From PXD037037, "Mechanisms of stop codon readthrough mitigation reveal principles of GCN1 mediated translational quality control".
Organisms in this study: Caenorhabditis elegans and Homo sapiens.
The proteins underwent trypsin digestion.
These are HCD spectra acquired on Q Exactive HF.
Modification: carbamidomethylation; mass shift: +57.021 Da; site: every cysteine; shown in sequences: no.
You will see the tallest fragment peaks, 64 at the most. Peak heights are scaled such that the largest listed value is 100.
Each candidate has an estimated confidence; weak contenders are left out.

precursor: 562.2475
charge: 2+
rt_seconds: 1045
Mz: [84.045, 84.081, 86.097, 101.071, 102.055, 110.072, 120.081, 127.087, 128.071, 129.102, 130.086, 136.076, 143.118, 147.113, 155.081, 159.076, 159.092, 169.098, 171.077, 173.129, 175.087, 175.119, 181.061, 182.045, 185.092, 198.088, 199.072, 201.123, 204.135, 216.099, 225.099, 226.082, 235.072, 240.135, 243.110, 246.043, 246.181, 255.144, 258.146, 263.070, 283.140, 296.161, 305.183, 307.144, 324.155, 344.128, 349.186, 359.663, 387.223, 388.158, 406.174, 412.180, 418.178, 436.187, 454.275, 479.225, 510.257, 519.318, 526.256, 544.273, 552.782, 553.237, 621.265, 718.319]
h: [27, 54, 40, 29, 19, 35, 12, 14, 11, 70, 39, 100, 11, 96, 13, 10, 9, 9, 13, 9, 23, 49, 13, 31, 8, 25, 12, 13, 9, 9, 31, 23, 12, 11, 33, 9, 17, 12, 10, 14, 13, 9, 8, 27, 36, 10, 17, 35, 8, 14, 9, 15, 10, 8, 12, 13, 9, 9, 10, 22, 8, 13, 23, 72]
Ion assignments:
147.113: y1+
307.144: y2+
436.187: y3+
621.265: y5+
718.319: y6+
359.663: y6++
243.110: b2+
406.174: b3+
129.102: y1-H2O+
130.086: y1-NH3+
418.178: y3-H2O+
225.099: b2-H2O+
226.082: b2-NH3+
388.158: b3-H2O+
101.071: a1+
553.237: p-H2O++
127.087: int PG-CO
155.081: int PG
283.140: int PGQ
412.180: int PGQE
84.045: Imm-E-H2O
84.081: Imm-K-NH3
102.055: Imm-E
136.076: Imm-Y
Top candidate: QNYPGQECK
How sure: 99%
PTMs: only the fixed ones; Elemental formula: C46H70N14O17S; Calculated monoisotopic mass: 1122.4764 Da; Mass error: +3.6 ppm; Bonds covered: 6 of 8; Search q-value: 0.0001; From protein: AO13 ankyrin (unc-44, Q17343); Location: 1537-1545; Protein's organism: Caenorhabditis elegans; Stretches of unproven order: Q1-N2, G5-Q6